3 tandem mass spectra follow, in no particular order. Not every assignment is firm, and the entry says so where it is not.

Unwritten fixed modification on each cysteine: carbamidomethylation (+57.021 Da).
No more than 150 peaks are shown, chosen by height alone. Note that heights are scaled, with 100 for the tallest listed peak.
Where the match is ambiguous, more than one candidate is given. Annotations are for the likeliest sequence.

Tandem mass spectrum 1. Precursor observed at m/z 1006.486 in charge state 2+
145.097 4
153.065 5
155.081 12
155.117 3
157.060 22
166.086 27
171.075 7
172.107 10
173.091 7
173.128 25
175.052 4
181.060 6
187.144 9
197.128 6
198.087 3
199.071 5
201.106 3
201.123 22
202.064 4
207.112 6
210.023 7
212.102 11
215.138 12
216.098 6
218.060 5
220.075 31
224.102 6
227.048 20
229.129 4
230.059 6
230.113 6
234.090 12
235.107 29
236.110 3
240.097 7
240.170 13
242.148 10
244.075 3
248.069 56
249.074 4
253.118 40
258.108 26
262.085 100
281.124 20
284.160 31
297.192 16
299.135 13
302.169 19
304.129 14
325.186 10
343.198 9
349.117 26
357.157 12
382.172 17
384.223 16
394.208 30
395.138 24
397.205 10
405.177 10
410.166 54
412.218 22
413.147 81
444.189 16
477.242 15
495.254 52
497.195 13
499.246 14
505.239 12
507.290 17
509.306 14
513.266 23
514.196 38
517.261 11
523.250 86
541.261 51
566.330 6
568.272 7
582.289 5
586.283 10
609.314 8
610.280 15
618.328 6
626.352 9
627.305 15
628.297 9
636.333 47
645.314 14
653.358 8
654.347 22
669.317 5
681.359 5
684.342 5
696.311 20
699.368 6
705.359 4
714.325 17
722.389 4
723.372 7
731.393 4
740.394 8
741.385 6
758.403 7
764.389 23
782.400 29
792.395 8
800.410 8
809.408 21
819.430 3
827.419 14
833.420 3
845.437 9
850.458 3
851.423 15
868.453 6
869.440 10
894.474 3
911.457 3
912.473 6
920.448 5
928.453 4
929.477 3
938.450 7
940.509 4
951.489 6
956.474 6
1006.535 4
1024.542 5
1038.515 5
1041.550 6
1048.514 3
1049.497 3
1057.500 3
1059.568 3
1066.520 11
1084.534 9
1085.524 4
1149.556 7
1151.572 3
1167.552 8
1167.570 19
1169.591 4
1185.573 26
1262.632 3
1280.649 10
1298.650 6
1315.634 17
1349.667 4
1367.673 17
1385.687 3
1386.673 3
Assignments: {"166.09": "y1", "199.07": "b2-H2O", "212.10": "GPG internal", "235.11": "y2-H2O", "236.11": "y2-H2O 13C", "253.12": "y2", "284.16": "TLS-H2O internal", "299.14": "SGPG internal", "302.17": "TLS internal", "325.19": "GPGI internal", "343.20": "QTL internal", "349.12": "TCS internal", "395.14": "y3-H2O", "410.17": "b5-H2O", "413.15": "y3", "509.31": "PGILQ internal", "513.27": "a6", "514.20": "y4", "523.25": "b6-H2O", "541.26": "b6", "626.35": "a7", "636.33": "b7-H2O", "654.35": "b7", "696.31": "y6-H2O", "714.33": "y6", "764.39": "b8-H2O", "782.40": "b8", "851.42": "b9-H2O", "869.44": "b9", "928.45": "y8", "938.45": "b10-H2O", "956.47": "b10", "1066.52": "b11-H2O", "1084.53": "b11", "1167.57": "b12-H2O", "1185.57": "b12", "1280.65": "b13-H2O", "1298.65": "b13", "1367.67": "b14-H2O", "1385.69": "b14"}
Match: ESGPGILQSSQTLSLTCSF - secure
Calculated monoisotopic mass: 2010.9568 Da
Source protein: Immunoglobulin heavy variable V8-12 (Ighv8-12, A0A0G2JDE1)
Observed mass: 2010.957 Da
Stretches of unproven order: E1-I6

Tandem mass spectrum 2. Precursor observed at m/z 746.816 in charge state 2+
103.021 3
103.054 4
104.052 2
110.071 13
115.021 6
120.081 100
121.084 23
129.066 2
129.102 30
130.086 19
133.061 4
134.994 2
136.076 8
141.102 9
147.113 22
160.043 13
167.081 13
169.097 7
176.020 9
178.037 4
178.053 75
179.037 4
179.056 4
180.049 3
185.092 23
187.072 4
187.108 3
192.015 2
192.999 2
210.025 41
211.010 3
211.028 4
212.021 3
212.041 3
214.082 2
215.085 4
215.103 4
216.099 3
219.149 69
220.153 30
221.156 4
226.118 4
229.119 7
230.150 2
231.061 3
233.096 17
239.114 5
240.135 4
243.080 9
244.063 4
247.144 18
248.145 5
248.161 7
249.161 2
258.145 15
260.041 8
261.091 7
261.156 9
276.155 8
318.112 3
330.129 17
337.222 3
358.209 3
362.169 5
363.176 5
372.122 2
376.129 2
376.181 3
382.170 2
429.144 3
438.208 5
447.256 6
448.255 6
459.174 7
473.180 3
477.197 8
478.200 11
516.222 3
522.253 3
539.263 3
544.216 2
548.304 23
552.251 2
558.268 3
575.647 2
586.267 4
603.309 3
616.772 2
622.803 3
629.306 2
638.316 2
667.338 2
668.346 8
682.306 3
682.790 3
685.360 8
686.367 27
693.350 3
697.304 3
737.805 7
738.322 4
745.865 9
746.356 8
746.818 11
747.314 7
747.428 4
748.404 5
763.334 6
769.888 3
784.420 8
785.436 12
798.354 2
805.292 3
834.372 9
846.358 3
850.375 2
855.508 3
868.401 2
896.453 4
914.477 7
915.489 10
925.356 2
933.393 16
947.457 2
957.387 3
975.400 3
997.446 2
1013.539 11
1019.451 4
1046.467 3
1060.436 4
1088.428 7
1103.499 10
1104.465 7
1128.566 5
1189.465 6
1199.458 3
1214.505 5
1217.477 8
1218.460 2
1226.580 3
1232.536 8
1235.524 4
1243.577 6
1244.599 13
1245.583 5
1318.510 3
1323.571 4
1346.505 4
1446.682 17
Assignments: {"104.05": "immonium M", "129.10": "y1-H2O", "130.09": "y1-NH3", "136.08": "immonium Y", "147.11": "y1", "233.10": "a2", "243.08": "b2-H2O", "258.15": "y2-H2O", "261.09": "b2", "276.16": "y2", "372.12": "b3-H2O", "429.14": "b4-H2O", "552.25": "y9^2+", "616.77": "y10^2+", "737.81": "p-H2O^2+", "746.82": "p^2+", "747.31": "p^2+ 13C", "846.36": "y6", "933.39": "y7", "1103.50": "y9", "1199.46": "b10-H2O", "1217.48": "b10", "1232.54": "y10"}
Match: EMEGLSQQYEEK + a sodium ion in place of a proton (+21.982 Da) (site open) - uncertain
Observed mass: 1491.617 Da

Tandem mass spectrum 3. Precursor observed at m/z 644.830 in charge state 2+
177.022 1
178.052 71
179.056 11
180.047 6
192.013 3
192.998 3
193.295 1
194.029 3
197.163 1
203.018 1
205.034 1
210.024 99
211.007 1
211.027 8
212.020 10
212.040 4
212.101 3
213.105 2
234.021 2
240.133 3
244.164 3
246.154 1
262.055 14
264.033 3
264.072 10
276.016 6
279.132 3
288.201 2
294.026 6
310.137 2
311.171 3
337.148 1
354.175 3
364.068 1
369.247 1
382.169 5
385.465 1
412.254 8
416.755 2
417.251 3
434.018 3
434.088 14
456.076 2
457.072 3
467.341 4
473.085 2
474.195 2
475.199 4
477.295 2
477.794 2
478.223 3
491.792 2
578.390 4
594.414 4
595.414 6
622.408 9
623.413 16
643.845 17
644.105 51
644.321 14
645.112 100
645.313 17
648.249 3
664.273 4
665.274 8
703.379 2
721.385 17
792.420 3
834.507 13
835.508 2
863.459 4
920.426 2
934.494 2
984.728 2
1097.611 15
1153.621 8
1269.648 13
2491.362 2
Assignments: {"244.16": "y2", "337.15": "b4-H2O", "412.25": "y4", "703.38": "y7-H2O", "721.39": "y7", "792.42": "y8", "863.46": "y9", "934.49": "y10"}
Match: ADAPAAAPPDPAPK - probable
Calculated monoisotopic mass: 1287.6459 Da
Observed mass: 1287.645 Da
Stretches of unproven order: A1-P4, P8-D10, P11-A12, P13-K14

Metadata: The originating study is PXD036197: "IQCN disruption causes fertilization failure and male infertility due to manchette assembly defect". The sample was sourced from Mus musculus. The digest was prepared with trypsin. What were the spectra measured on? Q Exactive HF. Fragment m/z values are singly charged equivalents where a charge could be assigned, and as recorded otherwise.